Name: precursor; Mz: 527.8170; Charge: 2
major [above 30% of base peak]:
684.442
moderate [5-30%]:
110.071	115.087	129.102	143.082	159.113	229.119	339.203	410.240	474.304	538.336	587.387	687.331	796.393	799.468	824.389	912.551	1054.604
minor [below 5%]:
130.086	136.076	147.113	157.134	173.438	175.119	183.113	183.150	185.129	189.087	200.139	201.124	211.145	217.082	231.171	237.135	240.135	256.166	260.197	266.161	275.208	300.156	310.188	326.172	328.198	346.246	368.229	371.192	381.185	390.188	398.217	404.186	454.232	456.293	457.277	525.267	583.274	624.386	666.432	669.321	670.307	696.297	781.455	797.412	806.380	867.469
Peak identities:
ion	m/z
y1 +K	147.113
y2 +K	275.208
y3 +A	346.246
y4 +Q	474.304
y5 +L	587.387
y6 +P	684.442
y7 +D	799.468
y8 +L	912.551
b2 +AA	143.082
b3 +L	256.166
b4 +D	371.192
y1-H2O	129.102
y1-NH3	130.086
y4-H2O	456.293
y4-NH3	457.277
y7-H2O	781.455
a2	115.087
int. AL-CO	157.134
int. PL-CO	183.150
int. AL	185.129
int. AK	200.139
int. LD-CO	201.124
int. PL	211.145
int. LD	229.119
int. ALD	300.156
int. LDP	326.172
int. QAK	328.198
int. PLQ	339.203
int. PLQA	410.240
int. DPLQ	454.232
int. PLQAK	538.336
Assignment: AALDPLQAKK 0.99
Elemental formula: C47H83N13O14
Calculated monoisotopic mass: 1053.6182 Da
Mass error: +1.1 ppm
Matched intensity: 66%
Bond coverage: 8 of 9
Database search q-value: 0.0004
Species: Homo sapiens
Likely also present: KEDINSHVI (2+), giving y2 231.171, y3 368.229, b6 687.331, y7 797.412, b7 824.389

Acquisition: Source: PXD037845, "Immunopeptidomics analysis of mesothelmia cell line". Organism: Homo sapiens. The peptides were analyzed without enzymatic digestion. The instrument in this experiment was Orbitrap Fusion.